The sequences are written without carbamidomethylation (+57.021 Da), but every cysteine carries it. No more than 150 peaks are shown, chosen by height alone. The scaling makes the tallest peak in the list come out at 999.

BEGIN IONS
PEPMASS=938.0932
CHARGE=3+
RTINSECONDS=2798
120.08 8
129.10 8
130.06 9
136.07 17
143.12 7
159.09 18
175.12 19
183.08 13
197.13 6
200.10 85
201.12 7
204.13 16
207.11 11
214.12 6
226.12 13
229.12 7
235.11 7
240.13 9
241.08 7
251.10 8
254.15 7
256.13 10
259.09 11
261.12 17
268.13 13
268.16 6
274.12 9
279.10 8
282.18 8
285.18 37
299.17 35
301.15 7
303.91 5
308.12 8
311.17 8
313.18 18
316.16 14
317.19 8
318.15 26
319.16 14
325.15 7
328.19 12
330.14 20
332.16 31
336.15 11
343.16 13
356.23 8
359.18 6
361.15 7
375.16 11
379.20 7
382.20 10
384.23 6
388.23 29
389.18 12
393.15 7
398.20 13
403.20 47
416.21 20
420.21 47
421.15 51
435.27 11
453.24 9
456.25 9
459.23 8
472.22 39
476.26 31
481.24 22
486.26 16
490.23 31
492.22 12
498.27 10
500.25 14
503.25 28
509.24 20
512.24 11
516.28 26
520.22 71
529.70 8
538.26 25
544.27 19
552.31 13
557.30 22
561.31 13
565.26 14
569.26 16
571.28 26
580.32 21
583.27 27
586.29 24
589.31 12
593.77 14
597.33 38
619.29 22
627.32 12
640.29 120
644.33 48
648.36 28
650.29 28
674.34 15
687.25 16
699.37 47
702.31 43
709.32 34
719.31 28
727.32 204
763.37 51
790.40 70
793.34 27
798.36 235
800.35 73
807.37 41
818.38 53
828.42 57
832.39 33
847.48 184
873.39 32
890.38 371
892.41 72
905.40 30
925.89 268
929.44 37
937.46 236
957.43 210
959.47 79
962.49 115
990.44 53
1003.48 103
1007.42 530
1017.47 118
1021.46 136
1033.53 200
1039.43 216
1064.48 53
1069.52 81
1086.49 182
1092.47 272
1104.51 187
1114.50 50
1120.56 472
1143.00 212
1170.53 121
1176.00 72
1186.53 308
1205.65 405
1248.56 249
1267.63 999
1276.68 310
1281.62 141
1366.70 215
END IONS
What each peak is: 890.38 y8, 1248.56 y12, 727.32 y7, 1104.51 y10, 640.29 y6, 200.10 b2, 818.38 b7, 420.21 y4, 299.17 b3, 709.32 y7-H2O, 719.31 b6, 583.27 y5, 159.09 W immonium, 136.07 Y immonium, 204.13 y2, 319.16 y3, 565.26 y5-H2O, 183.08 b2-NH3, 129.10 y1-H2O, 379.20 b4-NH3, 301.15 y3-H2O
Ranking:
1) AQVPYCVSLSWSADGSTLYSGYTDGK: 99%
Formula: C124H182N30O43S; Theoretical neutral mass: 2811.2698 Da; Error: -4.3 ppm; Share of listed intensity explained: 15%; Bonds covered: 13 of 25; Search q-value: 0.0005; Source protein: Guanine nucleotide-binding protein subunit beta-like protein (PPAR00522_LOCUS1000, A0A7S0UK89); Measured neutral mass: 2811.258 Da

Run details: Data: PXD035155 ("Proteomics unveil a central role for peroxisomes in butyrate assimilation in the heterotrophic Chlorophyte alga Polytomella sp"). In terms of species, the sample is from Polytomella sp. SAG 198.80. Recorded for this sample: strain: SAG 198.80; material: cells; medium: HAP medium with acetate (1 gC/L); time: exponential growth phase. The proteins had been digested by trypsin. The mass spectrometer was Q Exactive HF.